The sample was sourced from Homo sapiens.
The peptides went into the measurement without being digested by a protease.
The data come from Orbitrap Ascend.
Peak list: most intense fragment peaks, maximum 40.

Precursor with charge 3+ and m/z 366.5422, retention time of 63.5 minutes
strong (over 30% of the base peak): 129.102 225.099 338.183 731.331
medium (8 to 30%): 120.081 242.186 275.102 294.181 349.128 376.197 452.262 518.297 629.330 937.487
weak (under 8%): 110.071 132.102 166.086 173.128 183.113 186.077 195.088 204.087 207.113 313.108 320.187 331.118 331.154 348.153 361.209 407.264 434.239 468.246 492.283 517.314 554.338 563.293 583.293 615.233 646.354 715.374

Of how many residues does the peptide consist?
A total of 9 residues.

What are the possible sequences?
SHLPQQLKF, 0.99

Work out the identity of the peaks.
338.183: b3; 225.099: b2; 120.081: imm(F); 294.181: y2; 518.297: y4-NH3; 407.264: y3; 646.354: y5-NH3; 110.071: imm(H); 563.293: b5; 517.314: y4-H2O; 166.086: y1

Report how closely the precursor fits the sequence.
The computed m/z is 366.5416; the error is therefore +1.7 ppm.

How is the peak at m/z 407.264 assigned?
The ion y3 gives the peak at m/z 407.264; it corresponds to the last 3 residues (LKF), charge 1+.